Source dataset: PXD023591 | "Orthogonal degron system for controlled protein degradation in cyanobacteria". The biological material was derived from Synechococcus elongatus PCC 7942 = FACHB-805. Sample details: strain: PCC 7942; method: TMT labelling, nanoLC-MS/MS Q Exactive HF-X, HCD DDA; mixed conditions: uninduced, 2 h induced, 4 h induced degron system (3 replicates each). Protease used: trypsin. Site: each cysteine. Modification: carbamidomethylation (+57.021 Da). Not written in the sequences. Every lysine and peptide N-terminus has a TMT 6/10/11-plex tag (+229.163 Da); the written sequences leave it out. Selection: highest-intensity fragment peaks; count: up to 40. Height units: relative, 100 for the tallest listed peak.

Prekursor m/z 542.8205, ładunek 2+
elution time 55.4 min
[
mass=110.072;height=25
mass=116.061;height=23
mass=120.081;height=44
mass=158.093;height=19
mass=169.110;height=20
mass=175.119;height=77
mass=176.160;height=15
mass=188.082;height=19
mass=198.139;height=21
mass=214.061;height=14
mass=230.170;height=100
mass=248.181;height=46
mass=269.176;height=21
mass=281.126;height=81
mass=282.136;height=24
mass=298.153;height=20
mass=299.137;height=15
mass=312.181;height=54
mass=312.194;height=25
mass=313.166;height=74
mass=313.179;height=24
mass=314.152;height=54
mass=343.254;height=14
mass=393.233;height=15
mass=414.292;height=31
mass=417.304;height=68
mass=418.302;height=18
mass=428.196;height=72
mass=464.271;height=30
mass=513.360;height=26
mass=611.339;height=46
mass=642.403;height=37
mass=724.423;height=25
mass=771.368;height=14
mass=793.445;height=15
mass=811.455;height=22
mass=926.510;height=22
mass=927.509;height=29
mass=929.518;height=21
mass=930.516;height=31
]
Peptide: YAFLSVR (very strong)
Calculated monoisotopic mass: 1083.6280 Da
Error: -1.4 ppm
Share of listed intensity explained: 29%
Organism: Synechococcus elongatus
Stretches of unproven order: none
Labelled peaks: F immonium (120.081), y1-NH3 (158.093), y1 (175.119), whole tag (230.170), b1 (393.233), b2 (464.271), b3 (611.339), b4 (724.423), b5-H2O (793.445), b5 (811.455)